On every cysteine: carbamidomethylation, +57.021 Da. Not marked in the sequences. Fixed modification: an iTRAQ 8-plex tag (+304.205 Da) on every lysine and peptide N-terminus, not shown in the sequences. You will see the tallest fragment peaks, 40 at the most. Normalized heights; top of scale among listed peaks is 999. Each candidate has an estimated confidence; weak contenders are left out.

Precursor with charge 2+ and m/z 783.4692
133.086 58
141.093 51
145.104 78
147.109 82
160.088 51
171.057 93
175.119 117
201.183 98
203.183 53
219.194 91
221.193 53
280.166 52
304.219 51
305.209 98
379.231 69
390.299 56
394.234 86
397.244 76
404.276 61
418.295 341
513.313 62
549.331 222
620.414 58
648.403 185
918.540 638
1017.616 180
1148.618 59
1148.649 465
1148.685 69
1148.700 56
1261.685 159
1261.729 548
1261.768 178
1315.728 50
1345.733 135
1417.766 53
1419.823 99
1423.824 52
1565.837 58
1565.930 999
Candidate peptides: {"LMVPVTVVFTR": "90%"}
Molecular formula: C66[13C]7H124N17[15N]O17S
Mass error: -5.1 ppm
Matched intensity: 55%
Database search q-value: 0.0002
Source protein: GPI-anchor transamidase component PIGS (Pigs, Q6PD26)
Measured neutral mass: 1564.924 Da
Order taken from the database: P4-T10
Assignments:
175.119 y1
918.540 y8
1017.616 y9
1148.649 y10
418.295 b1
549.331 b2
648.403 b3
390.299 a1
620.414 a3
1565.930 prec
397.244 int VPVT

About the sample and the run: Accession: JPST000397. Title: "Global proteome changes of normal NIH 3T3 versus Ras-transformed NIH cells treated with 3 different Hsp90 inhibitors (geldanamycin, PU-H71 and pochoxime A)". Taxon: Mus musculus. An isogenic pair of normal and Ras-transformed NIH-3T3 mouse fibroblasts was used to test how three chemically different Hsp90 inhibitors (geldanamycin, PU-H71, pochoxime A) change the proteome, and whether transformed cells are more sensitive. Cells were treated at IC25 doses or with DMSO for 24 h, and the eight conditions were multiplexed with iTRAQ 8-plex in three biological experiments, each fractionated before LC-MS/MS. The sample: material: cultured fibroblast cells; time: 24 h treatment; medium: DMEM with 10% fetal bovine serum; mixed in run: normal NIH-3T3 and Ras-transformed NIH-3T3 cells treated with vehicle (DMSO), geldanamycin, PU-H71 or pochoxime A. Proteins were proteolysed with trypsin. Spectra were acquired on TripleTOF 5600.